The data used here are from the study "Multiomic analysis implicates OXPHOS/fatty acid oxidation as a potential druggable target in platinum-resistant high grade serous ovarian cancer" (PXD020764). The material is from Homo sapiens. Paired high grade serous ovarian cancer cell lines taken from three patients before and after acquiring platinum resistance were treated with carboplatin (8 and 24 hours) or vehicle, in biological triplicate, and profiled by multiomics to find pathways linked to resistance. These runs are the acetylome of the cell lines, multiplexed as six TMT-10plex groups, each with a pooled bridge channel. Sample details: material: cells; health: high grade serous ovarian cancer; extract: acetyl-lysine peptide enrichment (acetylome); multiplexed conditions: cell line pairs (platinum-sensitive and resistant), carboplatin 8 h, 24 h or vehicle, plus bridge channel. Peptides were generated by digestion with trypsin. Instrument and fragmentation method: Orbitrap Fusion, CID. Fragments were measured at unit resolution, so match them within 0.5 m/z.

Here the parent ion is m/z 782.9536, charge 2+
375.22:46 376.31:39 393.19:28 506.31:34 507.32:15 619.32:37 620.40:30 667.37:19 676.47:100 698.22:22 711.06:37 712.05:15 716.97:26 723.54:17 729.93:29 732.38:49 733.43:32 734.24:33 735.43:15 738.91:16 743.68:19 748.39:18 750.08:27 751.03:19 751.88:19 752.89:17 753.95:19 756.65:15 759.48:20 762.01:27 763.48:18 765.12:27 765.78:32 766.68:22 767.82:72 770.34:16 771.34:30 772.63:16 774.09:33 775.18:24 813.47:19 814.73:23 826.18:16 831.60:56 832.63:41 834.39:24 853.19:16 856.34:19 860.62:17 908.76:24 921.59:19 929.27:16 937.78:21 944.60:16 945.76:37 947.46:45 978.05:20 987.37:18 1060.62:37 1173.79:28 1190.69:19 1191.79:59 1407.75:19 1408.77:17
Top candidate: (+229.16)-YLLLVLMDAER, confident, 99%
Modifications: a TMT 6/10/11-plex tag on the N-terminus
Formula: C69[13C]4H122N15[15N]O19S
Theoretical neutral mass: 1563.8897 Da
Precursor error: +1.9 ppm
Matched intensity: 23%
From protein: Signal recognition particle subunit SRP68 (SRP68, Q9UHB9)
Position in protein: 123-133
Precursor neutral mass: 1563.893 Da
Peak annotations:
y3 +AER 375.22
y6 +LMD 734.24
b1 +(+229.16)-Y 393.19
b2 +L 506.31
b3 +L 619.32
b4 +L 732.38
b5 +V 831.60
b6 +L 944.60
b8 +MD 1190.69
b5-H2O 813.47
precursor-H2O 2+ 774.09
b2 M+1 507.32
y6 M+1 735.43